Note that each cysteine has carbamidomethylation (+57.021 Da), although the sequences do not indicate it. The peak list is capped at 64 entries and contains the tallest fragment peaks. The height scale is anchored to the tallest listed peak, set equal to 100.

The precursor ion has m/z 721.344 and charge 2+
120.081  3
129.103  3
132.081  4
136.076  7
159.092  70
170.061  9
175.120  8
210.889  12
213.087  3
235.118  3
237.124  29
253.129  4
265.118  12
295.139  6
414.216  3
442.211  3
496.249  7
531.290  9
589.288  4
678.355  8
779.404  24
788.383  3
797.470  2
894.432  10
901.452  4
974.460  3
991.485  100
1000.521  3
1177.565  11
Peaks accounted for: [(991.485, "y9"), (159.092, "imm W"), (237.124, "a2"), (779.404, "y7"), (265.118, "b2"), (1177.565, "y10"), (894.432, "y8"), (531.290, "y5"), (175.120, "y1"), (678.355, "y6"), (496.249, "y9^2+"), (136.076, "imm Y"), (589.288, "y10^2+"), (213.087, "PD internal"), (120.081, "imm F"), (974.460, "y9-NH3")]
Interpretation: TYWPDTFGGIER
How sure: firm
Competing matches: none in contention
Mods: none; Formula: C67H92N16O20; Source protein: Glycosyl transferase (BruAb1_0563, Q57EJ0); Taxon: Brucella abortus; Observed mass: 1440.673 Da; Order taken from the database: T1-Y2, G8-E11

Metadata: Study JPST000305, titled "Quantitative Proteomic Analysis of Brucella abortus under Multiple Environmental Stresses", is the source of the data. The specimen is from Brucella abortus. Cells were washed, sonicated in lysis buffer, then proteins were reduced, alkylated and trypsin-digested in solution. Nano-LC C18, 195 min gradient, Q Exactive HF, data-dependent top-15 HCD, label-free quantification with Proteome Discoverer/SEQUEST. Sample details: strain: 104-M; material: cells. Digestion of the proteins employed trypsin.